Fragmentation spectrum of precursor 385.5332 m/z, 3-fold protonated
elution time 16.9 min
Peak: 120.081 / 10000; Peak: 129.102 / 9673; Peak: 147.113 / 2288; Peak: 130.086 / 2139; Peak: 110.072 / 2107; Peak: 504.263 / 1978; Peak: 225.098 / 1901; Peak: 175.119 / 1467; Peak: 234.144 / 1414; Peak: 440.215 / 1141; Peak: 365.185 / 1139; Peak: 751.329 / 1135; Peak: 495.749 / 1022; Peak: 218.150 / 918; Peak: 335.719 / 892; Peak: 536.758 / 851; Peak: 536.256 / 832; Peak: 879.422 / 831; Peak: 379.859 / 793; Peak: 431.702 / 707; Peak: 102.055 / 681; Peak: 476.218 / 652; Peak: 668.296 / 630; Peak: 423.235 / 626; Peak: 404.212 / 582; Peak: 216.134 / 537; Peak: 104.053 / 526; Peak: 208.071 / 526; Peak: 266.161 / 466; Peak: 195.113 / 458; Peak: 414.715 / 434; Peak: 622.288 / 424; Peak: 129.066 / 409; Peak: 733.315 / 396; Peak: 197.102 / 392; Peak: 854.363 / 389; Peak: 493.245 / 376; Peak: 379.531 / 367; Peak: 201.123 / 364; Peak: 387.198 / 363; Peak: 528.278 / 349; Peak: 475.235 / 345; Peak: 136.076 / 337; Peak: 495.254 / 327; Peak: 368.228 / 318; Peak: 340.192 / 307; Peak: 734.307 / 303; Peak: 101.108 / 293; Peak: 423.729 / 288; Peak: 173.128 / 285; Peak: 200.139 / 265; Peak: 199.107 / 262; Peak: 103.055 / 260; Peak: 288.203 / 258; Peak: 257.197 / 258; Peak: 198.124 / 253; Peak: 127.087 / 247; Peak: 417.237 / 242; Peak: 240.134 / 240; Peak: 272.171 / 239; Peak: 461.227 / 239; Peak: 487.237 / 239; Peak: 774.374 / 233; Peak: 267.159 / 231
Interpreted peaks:
mz,ion
147.113,y1
234.144,y2
365.185,y3
493.245,y4
622.288,y5
751.329,y6
879.422,y7
440.215,y7^2+
504.263,y8^2+
267.159,b4^2+
461.227,b7^2+
129.102,y1-H2O
130.086,y1-NH3
216.134,y2-H2O
475.235,y4-H2O
476.218,y4-NH3
733.315,y6-H2O
734.307,y6-NH3
431.702,y7-NH3^2+
495.254,y8-H2O^2+
387.198,b6-NH3^2+
379.531,precursor-H2O^3+
379.859,precursor-NH3^3+
257.197,int KK
101.108,Imm-K
102.055,Imm-E
104.053,Imm-M
120.081,Imm-F
Candidates:
- FKKEEQMSK 99%
Mods: none | Precursor mass error: -2.1 ppm | Backbone bonds with an ion: 8 of 8 | Precursor neutral mass: 1153.578 Da

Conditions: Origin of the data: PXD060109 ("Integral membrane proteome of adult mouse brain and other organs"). The sample was obtained from Mus musculus. Recorded for this sample: genotype: wild type; material: forebrain; extract: integral membrane fraction (carbonate-extracted); time: adult. Proteolytic enzyme: trypsin.